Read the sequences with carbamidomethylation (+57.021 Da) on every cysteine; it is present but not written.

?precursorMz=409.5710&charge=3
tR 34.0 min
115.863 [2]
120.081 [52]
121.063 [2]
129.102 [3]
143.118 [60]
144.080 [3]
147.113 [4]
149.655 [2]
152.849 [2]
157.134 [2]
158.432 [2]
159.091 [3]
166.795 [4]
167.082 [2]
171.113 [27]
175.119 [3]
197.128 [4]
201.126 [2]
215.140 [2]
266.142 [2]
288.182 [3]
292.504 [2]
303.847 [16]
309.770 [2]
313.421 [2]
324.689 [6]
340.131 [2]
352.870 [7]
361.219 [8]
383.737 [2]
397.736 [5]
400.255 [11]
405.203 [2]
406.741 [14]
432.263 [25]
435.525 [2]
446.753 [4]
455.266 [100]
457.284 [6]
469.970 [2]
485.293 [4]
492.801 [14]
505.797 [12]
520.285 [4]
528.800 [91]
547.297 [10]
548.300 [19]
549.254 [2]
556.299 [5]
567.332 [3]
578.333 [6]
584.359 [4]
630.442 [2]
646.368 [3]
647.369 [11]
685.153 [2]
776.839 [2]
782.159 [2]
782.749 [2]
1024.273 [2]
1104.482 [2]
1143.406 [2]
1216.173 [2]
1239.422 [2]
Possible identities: unknown
Observed mass: 1225.691 Da

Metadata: In terms of species, the sample is from Homo sapiens. The sample: clinical group: histologically normal; time: adult; material: liver; extract: SDS-PAGE gel protein fractionation; method: gel fractionation, LTQ Orbitrap Velos; fraction: 15. Fragmented by HCD.